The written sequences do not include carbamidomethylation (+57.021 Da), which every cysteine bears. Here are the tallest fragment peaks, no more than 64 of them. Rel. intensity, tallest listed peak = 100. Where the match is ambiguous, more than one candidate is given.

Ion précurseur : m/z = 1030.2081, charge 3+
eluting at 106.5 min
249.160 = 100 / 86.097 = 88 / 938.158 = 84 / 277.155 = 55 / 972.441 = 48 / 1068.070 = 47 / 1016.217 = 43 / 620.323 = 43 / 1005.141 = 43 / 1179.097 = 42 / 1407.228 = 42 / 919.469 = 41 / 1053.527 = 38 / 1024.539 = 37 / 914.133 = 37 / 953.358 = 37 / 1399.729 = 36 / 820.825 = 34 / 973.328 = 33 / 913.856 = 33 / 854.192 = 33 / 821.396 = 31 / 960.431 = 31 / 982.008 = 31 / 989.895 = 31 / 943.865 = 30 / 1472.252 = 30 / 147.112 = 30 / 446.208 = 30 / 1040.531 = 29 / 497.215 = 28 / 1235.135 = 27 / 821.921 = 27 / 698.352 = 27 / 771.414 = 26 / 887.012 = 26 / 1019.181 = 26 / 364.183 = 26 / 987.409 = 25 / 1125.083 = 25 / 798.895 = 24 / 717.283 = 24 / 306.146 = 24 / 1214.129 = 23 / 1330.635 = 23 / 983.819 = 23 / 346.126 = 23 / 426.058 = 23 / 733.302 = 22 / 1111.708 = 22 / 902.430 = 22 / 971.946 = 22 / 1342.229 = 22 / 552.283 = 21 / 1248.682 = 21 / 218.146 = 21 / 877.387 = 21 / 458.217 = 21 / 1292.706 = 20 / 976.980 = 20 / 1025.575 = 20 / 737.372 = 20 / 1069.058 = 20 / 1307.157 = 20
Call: unassigned

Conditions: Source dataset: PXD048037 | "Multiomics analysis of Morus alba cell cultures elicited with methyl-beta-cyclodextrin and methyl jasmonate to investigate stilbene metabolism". The sample comes from Morus alba. Recorded for this sample: material: suspension culture cells; extract: total protein, phenol extraction, tryptic digest. Proteins were subjected to digestion with trypsin. Precursors were fragmented using CID; instrument: 6550 iFunnel Q-TOF LC/MS.